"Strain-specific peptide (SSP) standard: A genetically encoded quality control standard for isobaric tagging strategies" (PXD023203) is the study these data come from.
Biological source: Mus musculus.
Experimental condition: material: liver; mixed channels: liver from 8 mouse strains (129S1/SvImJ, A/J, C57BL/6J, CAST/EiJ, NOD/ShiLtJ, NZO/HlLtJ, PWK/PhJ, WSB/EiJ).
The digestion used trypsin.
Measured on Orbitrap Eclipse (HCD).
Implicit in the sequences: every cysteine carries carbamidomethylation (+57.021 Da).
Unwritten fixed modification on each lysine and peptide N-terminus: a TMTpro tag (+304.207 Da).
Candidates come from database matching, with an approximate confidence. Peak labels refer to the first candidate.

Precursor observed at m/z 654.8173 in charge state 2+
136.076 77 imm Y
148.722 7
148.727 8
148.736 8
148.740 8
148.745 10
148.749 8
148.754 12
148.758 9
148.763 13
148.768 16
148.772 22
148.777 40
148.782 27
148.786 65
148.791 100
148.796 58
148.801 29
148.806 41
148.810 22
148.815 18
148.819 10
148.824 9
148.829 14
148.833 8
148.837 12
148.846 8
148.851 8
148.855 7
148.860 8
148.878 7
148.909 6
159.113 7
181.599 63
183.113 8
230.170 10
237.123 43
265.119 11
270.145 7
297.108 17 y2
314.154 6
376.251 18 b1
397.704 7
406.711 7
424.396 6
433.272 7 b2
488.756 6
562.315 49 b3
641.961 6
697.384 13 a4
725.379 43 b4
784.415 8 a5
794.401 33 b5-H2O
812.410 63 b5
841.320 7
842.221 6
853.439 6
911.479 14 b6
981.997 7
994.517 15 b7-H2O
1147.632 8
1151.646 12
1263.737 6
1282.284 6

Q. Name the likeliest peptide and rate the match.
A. AGEYSVTYD (0.99)

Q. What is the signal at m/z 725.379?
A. m/z 725.379, ion b4, the first 4 residues (AGEY), charge 1+.

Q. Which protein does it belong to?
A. Major urinary protein 11 (Mup11, P04938), residues 96 to 104 (other genes whose proteins hold it: 18).

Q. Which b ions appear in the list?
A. b1, b2, b3, b4, b5 and b6.

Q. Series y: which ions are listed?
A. y2.